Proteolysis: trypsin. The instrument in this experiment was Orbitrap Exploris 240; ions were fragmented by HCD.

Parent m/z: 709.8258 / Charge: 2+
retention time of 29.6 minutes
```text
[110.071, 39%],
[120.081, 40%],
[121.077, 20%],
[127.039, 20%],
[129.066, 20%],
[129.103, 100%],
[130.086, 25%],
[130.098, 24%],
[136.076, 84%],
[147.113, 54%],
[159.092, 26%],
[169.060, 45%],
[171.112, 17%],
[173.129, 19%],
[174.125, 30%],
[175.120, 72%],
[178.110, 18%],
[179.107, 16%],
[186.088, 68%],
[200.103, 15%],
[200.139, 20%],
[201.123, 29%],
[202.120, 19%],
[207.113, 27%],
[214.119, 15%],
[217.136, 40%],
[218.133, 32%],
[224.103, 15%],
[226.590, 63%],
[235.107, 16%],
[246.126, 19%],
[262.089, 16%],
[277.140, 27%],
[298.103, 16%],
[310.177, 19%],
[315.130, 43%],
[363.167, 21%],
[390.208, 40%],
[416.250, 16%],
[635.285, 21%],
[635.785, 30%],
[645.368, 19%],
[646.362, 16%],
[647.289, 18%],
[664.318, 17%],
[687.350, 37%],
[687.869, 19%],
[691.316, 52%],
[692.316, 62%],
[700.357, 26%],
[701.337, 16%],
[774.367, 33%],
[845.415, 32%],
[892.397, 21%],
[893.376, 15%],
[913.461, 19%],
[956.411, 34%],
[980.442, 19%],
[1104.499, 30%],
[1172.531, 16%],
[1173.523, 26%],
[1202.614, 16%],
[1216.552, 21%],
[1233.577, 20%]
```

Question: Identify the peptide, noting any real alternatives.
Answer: GQEMQASPWDAAK
Match confidence: 99%

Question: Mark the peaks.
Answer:
m/z 147.113: y1+
m/z 687.350: y6+
m/z 774.367: y7+
m/z 845.415: y8+
m/z 1104.499: y10+
m/z 1233.577: y11+
m/z 186.088: b2+
m/z 315.130: b3+
m/z 129.103: y1-H2O+
m/z 130.086: y1-NH3+
m/z 200.139: y2-H2O+
m/z 201.123: y2-NH3+
m/z 1216.552: y11-NH3+
m/z 169.060: b2-NH3+
m/z 298.103: b3-NH3+
m/z 159.092: immonium W

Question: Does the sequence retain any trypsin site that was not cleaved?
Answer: No missed cleavages.